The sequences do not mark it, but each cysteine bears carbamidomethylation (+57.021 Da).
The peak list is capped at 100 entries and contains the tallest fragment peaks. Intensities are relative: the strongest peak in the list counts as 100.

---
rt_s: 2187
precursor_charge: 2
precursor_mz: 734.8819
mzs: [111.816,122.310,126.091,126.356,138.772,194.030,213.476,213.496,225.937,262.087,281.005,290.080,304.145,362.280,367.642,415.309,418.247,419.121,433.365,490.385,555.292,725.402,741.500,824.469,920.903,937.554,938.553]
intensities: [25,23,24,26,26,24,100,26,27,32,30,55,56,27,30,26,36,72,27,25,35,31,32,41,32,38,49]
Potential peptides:
1. CEEILVK(+42.01)HVGSR	0.99
Theoretical neutral mass: 1467.7504 Da; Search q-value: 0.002; Protein: Filamin-A (FLNA, P21333); Protein positions: 2601-2612; Species: Homo sapiens; Observed mass: 1467.749 Da; Residues the ladder does not order: C1-E2, H8-R12
Peak assignments: 126.09 (imm K(ac)-NH3), 262.09 (a2), 290.08 (b2), 419.12 (b3), 555.29 (y5), 725.40 (y6), 824.47 (y7), 937.55 (y8)

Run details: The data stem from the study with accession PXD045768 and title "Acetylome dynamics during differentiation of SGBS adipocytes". Source organism: Homo sapiens. Sample details: strain: SGBS; material: differentiating adipocytes (cells); treatment: adipogenic differentiation; extract: acetyl-lysine immunoaffinity enriched peptides. Digestion was done with trypsin. For these measurements the instrument was Q Exactive HF.